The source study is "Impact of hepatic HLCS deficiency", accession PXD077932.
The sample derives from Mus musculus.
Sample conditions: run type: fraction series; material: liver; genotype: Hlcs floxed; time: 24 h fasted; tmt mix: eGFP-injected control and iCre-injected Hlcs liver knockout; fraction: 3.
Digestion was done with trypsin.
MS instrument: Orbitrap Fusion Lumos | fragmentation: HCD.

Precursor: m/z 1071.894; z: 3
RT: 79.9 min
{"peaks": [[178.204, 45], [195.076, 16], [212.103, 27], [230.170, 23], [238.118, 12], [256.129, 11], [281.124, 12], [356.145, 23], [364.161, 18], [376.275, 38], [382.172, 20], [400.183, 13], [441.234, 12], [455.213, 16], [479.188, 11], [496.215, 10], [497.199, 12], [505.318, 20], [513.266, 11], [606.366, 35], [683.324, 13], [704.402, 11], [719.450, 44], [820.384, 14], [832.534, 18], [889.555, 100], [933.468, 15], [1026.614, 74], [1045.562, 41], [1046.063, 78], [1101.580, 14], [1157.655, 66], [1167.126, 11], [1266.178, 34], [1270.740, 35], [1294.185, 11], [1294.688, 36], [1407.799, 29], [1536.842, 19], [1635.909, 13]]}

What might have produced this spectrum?
NPSTNLGPTLEPEEVVEHLMHGILTEK(tmt), confident

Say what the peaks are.
376.275	y1
505.318	y2
606.366	y3
719.450	y4
832.534	y5
889.555	y6
1026.614	y7
1157.655	y8
1270.740	y9
1407.799	y10
704.402	y10^2
1536.842	y11
1635.909	y12
1045.562	y16^2
1294.185	y21^2
212.103	b2
400.183	b4
195.076	b2-NH3
281.124	b3-H2O
382.172	b4-H2O
496.215	b5-H2O
497.199	b5-NH3
238.118	internal-GPT-H2O
256.129	internal-GPT
356.145	internal-EPE
441.234	internal-PTLE
455.213	internal-PEEV
513.266	internal-PSTNL
683.324	internal-PEEVVE
230.170	tag ion
1046.063	y16^2 13C

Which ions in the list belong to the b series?
b2 and b4.

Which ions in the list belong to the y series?
y1, y2, y3, y4, y5, y6, y7, y8, y9, y10, y11, y12, y16 and y21.